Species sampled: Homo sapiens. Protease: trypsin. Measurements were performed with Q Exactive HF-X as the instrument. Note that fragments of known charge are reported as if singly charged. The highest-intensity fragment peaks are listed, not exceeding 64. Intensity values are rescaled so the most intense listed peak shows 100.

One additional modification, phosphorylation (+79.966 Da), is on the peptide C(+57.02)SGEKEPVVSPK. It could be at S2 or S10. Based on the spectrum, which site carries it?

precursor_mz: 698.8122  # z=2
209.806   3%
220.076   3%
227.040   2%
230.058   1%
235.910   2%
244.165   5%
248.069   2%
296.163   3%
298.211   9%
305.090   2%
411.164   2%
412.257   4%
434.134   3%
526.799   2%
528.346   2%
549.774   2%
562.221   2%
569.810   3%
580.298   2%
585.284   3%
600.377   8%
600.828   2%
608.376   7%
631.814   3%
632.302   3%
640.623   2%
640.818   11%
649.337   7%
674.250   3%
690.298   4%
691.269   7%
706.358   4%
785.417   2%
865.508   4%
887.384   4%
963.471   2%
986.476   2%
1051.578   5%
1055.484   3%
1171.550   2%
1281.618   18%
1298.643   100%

The assignment to S10 agrees with b6 at 691.269, y6 at 706.358 and b8 at 887.384, while the assignment to S2 does not. The peptide is C(+57.02)SGEKEPVVS(+79.97)PK; the site is S10.

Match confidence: 0.99
Fragment ions: 608.376 is y6-H3PO4 | 691.269 is b6 | 1051.578 is y10-H3PO4 | 244.165 is y2 | 706.358 is y6 | 887.384 is b8 | 412.257 is y4-H3PO4 | 690.298 is precursor-NH3^2 | 865.508 is y8-H3PO4 | 220.076 is a2 | 569.810 is y11-H3PO4^2 | 1055.484 is b10-H3PO4 | 674.250 is b6-NH3 | 434.134 is b4 | 305.090 is b3 | 248.069 is b2 | 562.221 is b5 | 411.164 is y3 | 230.058 is b2-H2O